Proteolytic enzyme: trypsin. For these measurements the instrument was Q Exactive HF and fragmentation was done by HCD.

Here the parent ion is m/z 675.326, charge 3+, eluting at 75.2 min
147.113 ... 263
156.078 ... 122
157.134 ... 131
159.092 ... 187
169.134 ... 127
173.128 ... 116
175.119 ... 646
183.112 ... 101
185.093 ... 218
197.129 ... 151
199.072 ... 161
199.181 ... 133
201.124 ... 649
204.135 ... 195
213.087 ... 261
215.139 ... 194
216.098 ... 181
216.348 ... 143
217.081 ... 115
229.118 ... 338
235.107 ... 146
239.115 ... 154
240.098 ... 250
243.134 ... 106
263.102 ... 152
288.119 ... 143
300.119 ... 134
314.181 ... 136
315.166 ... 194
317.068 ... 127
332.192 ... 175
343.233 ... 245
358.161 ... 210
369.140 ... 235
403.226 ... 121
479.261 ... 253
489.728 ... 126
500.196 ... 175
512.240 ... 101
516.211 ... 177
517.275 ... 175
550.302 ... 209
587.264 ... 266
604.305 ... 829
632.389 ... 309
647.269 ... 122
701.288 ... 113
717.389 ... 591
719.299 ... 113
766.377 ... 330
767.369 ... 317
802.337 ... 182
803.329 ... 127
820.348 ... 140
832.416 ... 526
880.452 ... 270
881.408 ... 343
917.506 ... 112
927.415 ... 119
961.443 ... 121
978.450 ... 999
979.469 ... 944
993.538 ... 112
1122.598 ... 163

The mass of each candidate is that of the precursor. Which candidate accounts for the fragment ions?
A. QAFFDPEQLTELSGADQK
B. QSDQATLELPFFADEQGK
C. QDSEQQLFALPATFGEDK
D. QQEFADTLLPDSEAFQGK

D, QQEFADTLLPDSEAFQGK. Totals of matched b and y ions: 1 for A, 4 for B, 2 for C and 11 for D.

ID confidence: 0.99
Annotation: 147.113 = y1; 204.135 = y2; 239.115 = b2-18; 240.098 = b2-17; 288.119 = ADT internal; 300.119 = PDS internal; 314.181 = y3-18; 315.166 = y3-17; 332.192 = y3; 369.140 = b3-17; 479.261 = y4; 489.728 = y9(2+); 500.196 = PDSEA internal; 516.211 = b4-17; 550.302 = y5; 647.269 = PDSEAF internal; 701.288 = b6-18; 719.299 = b6; 766.377 = y7; 802.337 = b7-18; 803.329 = b7-17; 820.348 = b7; 881.408 = y8; 961.443 = y9-17; 978.450 = y9